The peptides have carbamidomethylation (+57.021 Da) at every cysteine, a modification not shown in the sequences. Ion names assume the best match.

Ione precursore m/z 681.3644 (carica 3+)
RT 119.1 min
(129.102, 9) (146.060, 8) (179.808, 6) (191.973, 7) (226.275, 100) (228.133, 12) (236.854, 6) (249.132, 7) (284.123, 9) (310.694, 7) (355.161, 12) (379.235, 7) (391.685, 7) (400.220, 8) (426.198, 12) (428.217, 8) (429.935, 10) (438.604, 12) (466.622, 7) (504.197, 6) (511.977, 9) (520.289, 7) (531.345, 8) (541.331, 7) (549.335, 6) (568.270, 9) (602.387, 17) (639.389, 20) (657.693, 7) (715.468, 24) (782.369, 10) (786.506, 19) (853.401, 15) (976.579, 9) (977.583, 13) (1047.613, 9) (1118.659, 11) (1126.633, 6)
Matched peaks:
m/z 531.35: y5
m/z 602.39: y6 +A
m/z 715.47: y7 +L
m/z 786.51: y8 +A
m/z 976.58: y9 +W(+3.99)
m/z 1047.61: y10 +A
m/z 1118.66: y11 +A
m/z 228.13: b3 +AGV
m/z 428.22: b5 +EA
m/z 782.37: b9
m/z 853.40: b10 +A
m/z 129.10: y1-H2O
m/z 400.22: a5
m/z 284.12: internal PAD
m/z 355.16: internal APAD
m/z 426.20: internal PADAA
Best candidate: AGVEAPADAAAAAW(+3.99)ALATLAVK
Chance of being right: 90%
Not ruled out: none found
Mods: oxidation to kynurenine on W14
Chemical formula: C91H148N24O29
Monoisotopic mass: 2041.0844 Da
Bond coverage: 11 of 21
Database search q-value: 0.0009
Protein: Uncharacterized protein (CHLRE_09g415550v5, A8J4Z4)
Location: 239-260
Order taken from the database: A1-V3, E4-A5, P6-A9, T18-K22

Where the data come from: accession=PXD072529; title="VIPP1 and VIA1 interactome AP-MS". Species listed for the study: Synechocystis sp. PCC 6803 and Chlamydomonas reinhardtii. Experimental condition: extract: co-immunoprecipitation eluate, in-gel trypsin digest. Enzyme used for proteolysis: trypsin. Precursor fragmentation: HCD.